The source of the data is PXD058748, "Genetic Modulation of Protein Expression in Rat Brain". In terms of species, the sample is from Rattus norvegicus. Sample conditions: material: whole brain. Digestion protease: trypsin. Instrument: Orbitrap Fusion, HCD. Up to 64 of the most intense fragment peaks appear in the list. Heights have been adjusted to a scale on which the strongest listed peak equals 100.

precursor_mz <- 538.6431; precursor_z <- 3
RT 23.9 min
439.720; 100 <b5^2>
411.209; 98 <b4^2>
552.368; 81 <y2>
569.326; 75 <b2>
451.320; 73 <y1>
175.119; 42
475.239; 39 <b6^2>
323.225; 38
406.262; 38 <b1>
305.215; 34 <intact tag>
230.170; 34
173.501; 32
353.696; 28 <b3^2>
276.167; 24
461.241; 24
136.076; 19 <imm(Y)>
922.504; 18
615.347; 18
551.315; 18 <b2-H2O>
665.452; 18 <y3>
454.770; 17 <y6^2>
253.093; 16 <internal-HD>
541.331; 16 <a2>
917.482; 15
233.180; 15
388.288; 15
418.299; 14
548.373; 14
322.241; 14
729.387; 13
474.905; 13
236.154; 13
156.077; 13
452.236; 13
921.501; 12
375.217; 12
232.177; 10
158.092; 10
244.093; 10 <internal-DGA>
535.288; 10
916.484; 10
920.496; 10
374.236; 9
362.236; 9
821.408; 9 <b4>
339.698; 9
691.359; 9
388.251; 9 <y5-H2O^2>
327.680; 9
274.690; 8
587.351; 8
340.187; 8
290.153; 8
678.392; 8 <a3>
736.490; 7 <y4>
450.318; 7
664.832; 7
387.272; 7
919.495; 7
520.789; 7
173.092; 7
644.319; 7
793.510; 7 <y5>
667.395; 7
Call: [TMTpro]-TYHDGAITK[TMTpro]
Match probability: 99%
PTMs: a TMTpro tag on the N-terminus and a TMTpro tag on K9; Molecular formula: C60[13C]14H118N14[15N]4O21; Calculated monoisotopic mass: 1612.9070 Da